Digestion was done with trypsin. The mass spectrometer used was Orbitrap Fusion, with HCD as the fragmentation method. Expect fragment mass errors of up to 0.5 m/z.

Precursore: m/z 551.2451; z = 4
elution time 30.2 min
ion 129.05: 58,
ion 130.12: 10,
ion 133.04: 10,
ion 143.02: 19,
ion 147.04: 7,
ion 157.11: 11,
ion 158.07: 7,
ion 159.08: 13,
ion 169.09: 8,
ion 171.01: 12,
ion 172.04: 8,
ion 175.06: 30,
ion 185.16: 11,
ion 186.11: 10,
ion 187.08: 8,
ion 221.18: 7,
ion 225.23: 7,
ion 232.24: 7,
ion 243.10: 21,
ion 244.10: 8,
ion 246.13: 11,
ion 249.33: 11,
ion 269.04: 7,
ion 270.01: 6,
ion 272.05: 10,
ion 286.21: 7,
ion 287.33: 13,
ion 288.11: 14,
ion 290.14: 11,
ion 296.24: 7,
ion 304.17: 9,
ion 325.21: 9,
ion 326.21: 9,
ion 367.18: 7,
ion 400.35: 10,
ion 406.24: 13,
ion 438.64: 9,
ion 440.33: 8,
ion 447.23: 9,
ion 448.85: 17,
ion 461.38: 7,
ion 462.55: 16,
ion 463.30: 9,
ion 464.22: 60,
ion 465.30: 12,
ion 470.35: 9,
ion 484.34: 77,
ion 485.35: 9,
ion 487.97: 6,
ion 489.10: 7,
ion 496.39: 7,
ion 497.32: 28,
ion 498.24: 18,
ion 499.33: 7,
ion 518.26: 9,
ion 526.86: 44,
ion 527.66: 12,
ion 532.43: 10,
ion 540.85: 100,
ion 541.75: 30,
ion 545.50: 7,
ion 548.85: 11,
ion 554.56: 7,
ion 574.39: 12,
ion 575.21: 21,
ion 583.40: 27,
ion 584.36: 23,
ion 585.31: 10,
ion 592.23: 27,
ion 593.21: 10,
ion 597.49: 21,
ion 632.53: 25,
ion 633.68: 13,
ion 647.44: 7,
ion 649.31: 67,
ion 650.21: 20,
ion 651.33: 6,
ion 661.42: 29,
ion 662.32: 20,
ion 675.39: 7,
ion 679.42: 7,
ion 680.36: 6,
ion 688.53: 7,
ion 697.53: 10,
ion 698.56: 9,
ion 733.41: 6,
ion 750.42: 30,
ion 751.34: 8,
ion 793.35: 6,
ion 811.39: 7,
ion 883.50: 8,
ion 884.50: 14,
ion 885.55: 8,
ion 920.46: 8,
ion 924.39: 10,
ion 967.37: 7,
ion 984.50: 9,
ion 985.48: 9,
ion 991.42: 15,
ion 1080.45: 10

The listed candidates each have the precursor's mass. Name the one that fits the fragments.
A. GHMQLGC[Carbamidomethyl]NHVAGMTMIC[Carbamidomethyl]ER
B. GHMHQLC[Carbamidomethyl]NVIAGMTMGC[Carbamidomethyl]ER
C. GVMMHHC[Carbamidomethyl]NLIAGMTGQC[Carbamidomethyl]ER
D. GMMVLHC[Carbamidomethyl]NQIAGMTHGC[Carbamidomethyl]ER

Select C (GVMMHHC[Carbamidomethyl]NLIAGMTGQC[Carbamidomethyl]ER). The b and y ions that match come to 15 for A, 11 for B, 22 for C and 7 for D.

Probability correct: 0.99
Fragment ions:
129.05: a2+
157.11: b2+
175.06: y1+
286.21: y2-H2O+
288.11: b3+
304.17: y2+
325.21: y5++
447.23: y3-NH3+
464.22: y3+
465.30: y3+ isotope
484.34: b8++
540.85: b9++
575.21: y4-NH3+
592.23: y4+
593.21: y4+ isotope
597.49: b10++
649.31: y5+
650.21: y5+ isotope
661.42: b12++
733.41: y6-NH3+
750.42: y6+
751.34: y6+ isotope
967.37: b8+
1080.45: b9+